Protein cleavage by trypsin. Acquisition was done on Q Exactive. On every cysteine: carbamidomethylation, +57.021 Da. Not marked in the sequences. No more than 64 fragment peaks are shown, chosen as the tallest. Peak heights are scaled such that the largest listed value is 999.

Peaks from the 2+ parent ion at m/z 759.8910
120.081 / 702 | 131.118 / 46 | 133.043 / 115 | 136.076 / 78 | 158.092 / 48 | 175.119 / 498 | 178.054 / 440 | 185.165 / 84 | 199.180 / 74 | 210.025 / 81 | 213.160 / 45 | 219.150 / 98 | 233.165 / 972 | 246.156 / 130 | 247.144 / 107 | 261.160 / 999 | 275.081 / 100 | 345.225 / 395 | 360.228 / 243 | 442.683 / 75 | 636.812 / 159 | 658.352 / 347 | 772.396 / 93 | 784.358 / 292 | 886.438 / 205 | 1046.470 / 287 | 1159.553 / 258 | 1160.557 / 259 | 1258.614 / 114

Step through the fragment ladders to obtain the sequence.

For the precursor at m/z 759.8910 in charge state 2+, the neutral mass is 1517.767 Da.

In the y series, reading runs from the C-terminus and begins at water plus a proton (19.018):
y1 175.119: +156.101 = R
y2 246.156: +71.037 = A
y3 345.225: +99.069 = V
y(n) 658.352: +313.127 = an unassigned stretch
y(n) 772.396: +114.044 = N
y(n) 886.438: +114.042 = N
y(n) 1046.470: +160.032 = C(+57.02)
y(n) 1159.553: +113.083 = L/I
y(n) 1258.614: +99.061 = V
Last y ion to whole peptide (MH+): 260.16 = a gap that could be F + L/I

b-ion series, N-terminus onward, starting at 1.007 (a proton):
b2 261.160: +260.153 = a gap that could be F + L/I
b3 360.228: +99.068 = V

These singly charged ions give only part of the sequence: (260.153 Da)VLCNN(313.127 Da)VAR. L is written for L/I.

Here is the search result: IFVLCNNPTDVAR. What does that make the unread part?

260.153 = IF (calculated 260.152)
313.127 = PTD (calculated 313.127)
Calculated mass 1517.766 Da; observed 1517.767 Da.

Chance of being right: 0.99
Matched peaks:
imm F 120.08
imm C(cam) 133.04
y1-NH3 158.09
y1 175.12
int(VL-CO) 185.17
int(VL) 213.16
int(FV-CO) 219.15
a2 233.17
y2 246.16
int(FV) 247.14
b2 261.16
int(CN) 275.08
y3 345.23
b3 360.23
y6 658.35
y7 772.40
y8 886.44
y9 1046.47
y10 1159.55
y10 13C 1160.56
y11 1258.61